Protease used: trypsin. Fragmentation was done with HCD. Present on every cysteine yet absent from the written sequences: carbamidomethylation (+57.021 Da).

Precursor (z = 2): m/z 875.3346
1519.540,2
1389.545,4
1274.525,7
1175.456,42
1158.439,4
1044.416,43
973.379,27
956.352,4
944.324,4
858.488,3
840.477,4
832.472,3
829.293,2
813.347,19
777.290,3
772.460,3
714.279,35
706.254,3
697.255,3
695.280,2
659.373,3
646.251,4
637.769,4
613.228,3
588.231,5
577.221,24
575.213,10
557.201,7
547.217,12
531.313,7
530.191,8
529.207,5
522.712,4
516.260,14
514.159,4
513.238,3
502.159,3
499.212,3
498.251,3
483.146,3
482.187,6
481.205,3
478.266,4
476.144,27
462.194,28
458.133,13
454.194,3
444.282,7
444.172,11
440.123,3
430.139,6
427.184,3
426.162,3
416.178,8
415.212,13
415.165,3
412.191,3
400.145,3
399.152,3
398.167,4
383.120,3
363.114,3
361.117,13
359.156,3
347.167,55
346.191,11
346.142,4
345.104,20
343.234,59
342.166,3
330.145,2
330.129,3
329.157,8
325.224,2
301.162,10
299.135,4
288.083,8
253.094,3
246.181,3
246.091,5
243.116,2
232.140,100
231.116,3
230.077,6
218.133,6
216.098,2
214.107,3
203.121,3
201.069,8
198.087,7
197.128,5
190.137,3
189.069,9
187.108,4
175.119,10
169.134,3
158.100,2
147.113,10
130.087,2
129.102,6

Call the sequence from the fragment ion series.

Since the precursor at m/z 875.3346 has charge 2+, its neutral mass is 1748.655 Da.

Stepping through the y ions from the C-terminus, beginning from water plus a proton (19.018):
y1 175.119: +156.101 = R
y2 232.140: +57.021 = G
y3 347.167: +115.027 = a gap consistent with D
y4 462.194: +115.027 = D
y5 577.221: +115.027 = D
y6 714.279: +137.058 = H
y7 813.347: +99.068 = V
y8 973.379: +160.032 = C(+57.02)
y9 1044.416: +71.037 = A
y10 1175.456: +131.040 = M
y11 1274.525: +99.069 = V
y12 1389.545: +115.020 = D
Difference between MH+ and the last y ion: 360.12 = an open gap

b ions read from the N-terminal end; the starting point is a proton (1.007):
b2 189.069: +188.062 = a gap that could be G + M, or S + T
b3 246.091: +57.022 = G
b4 361.117: +115.026 = D
b5 476.144: +115.027 = D
b6 575.213: +99.069 = V
b7 706.254: +131.041 = M
b8 777.290: +71.036 = A

Putting the steps together: [188.062]GDDVMACVHDD[115.027]GR. This is not a full sequence.

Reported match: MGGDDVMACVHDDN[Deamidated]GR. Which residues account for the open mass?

- MG: calculated 188.062, observed 188.062
- N[Deamidated]: calculated 115.027, observed 115.027
Whole peptide: calculated 1748.655 Da, measured 1748.655.

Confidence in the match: almost certain
Labelled peaks:
* 175.119 = y1+
* 189.069 = b2+
* 203.121 = int VM-CO
* 230.077 = int GGD
* 231.116 = int VM
* 232.140 = y2+
* 246.091 = b3+
* 253.094 = int HD
* 288.083 = int GDD
* 329.157 = y3-H2O+
* 330.129 = int DDV
* 345.104 = int GGDD
* 346.142 = int DVM
* 347.167 = y3+
* 361.117 = b4+
* 363.114 = int MAC
* 458.133 = b5-H2O+
* 462.194 = y4+
* 476.144 = b5+
* 483.146 = int HDDN[Deamidated]
* 522.712 = y9++
* 547.217 = a6+
* 557.201 = b6-H2O+
* 575.213 = b6+
* 577.221 = y5+
* 588.231 = y10++
* 637.769 = y11++
* 695.280 = y12++
* 697.255 = y6-NH3+
* 706.254 = b7+
* 714.279 = y6+
* 777.290 = b8+
* 813.347 = y7+
* 956.352 = y8-NH3+
* 973.379 = y8+
* 1044.416 = y9+
* 1158.439 = y10-NH3+
* 1175.456 = y10+
* 1274.525 = y11+
* 1389.545 = y12+